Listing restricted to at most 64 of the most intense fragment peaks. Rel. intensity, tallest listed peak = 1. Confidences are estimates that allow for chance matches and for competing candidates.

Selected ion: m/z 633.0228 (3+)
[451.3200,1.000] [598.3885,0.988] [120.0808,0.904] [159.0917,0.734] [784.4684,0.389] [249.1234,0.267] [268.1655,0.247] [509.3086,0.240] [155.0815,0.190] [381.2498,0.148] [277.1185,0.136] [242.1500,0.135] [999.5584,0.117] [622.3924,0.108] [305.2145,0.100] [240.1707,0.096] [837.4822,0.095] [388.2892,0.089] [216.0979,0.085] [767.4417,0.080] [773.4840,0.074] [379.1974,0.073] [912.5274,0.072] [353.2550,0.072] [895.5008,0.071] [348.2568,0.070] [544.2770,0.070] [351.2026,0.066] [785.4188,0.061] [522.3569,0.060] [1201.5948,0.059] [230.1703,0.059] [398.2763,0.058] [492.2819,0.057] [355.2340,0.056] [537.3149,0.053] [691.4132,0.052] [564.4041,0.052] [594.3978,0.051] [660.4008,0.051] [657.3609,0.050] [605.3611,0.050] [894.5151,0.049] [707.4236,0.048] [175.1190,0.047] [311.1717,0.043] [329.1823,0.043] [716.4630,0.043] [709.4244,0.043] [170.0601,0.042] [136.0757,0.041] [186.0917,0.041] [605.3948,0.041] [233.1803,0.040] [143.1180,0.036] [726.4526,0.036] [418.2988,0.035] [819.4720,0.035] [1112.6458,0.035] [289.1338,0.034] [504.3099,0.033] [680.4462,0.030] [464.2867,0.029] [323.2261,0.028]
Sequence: FEPGILQLSQWFK[TMTpro] 0.99
Modified residues: a TMTpro tag on K13 | Formula: C86[13C]7H138N18[15N]2O22 | Theoretical neutral mass: 1896.0470 Da | Error: -0.2 ppm | Precursor neutral mass: 1896.047 Da
Peaks accounted for: 120.0808 [imm. F], 155.0815 [internal PG], 159.0917 [imm. W], 216.0979 [internal SQ], 242.1500 [internal LQ], 249.1234 [a2], 268.1655 [internal PGI], 277.1185 [b2], 305.2145 [cleaved tag], 311.1717 [internal QLS-H2O], 329.1823 [internal QLS], 355.2340 [internal ILQ], 381.2498 [internal PGIL], 451.3200 [y1], 509.3086 [internal PGILQ], 544.2770 [b5], 598.3885 [y2], 622.3924 [internal PGILQL], 657.3609 [b6], 767.4417 [y3-NH3], 784.4684 [y3], 785.4188 [b7], 894.5151 [y4-H2O], 895.5008 [y4-NH3], 912.5274 [y4], 999.5584 [y5], 1112.6458 [y6]

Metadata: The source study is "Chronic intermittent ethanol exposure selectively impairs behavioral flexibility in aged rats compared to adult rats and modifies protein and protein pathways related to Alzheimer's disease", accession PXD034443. Derived from Rattus norvegicus. The sample was digested using trypsin. Spectra were acquired on Q Exactive HF.